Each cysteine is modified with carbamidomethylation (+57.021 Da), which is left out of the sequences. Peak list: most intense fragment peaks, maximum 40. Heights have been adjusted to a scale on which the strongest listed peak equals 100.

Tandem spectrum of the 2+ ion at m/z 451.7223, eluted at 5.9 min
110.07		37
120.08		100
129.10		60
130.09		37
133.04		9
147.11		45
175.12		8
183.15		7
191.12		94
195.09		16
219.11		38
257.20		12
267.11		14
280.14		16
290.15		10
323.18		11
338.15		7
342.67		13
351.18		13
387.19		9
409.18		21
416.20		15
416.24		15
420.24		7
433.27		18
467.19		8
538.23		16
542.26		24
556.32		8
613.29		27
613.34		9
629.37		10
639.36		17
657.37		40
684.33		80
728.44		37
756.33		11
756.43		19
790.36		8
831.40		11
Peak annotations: 110.07: immonium H, 120.08: immonium F, 129.10: y1-H2O, 130.09: y1-NH3, 147.11: y1, 191.12: a2, 219.11: b2, 267.11: int. HE, 280.14: int. AAH, 290.15: b3, 338.15: int. AHE, 342.67: y6++, 387.19: y3-H2O, 409.18: int. AAHE, 416.20: y7++, 467.19: int. AHEE, 542.26: y4, 613.29: y5, 684.33: y6, 756.33: b7, 831.40: y7
Assignment: AFAAHEEK, probability 99%
Modifications: none
Chemical formula: C40H59N11O13
Explained intensity: 71%
Source protein: Nuclear receptor-binding protein 2 (NRBP2, Q9NSY0)
Location: 79-86
Species: Homo sapiens
Order taken from the database: H5-E7

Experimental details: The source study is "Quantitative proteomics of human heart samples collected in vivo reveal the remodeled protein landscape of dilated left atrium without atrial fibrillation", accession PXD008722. The origin of the sample is Homo sapiens. Sample conditions: material: right atrium biopsy; clinical group: mitral valve regurgitation; fraction: 7. Protease: trypsin. Tandem mass spectra were obtained on Q Exactive by means of HCD fragmentation.